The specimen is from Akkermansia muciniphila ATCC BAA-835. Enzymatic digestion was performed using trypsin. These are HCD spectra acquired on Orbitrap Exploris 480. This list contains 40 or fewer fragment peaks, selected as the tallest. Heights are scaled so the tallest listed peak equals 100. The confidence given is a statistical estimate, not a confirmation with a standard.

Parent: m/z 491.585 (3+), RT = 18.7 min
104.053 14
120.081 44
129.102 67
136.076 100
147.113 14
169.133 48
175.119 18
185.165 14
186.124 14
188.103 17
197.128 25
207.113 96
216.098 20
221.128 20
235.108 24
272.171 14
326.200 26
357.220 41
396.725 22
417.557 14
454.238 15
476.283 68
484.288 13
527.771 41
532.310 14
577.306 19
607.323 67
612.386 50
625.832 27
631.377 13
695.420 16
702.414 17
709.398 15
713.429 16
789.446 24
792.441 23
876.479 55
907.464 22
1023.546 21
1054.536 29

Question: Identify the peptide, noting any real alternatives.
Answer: AYNTFSSAVDKAAK
Assignment confidence: very strong
Could also be: none

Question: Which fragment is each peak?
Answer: imm F 120.081, y1-H2O 129.102, imm Y 136.076, y1 147.113, a2 207.113, b2 235.108, y5 532.310, y6 631.377, y7 702.414, y8 789.446, y9 876.479, y10 1023.546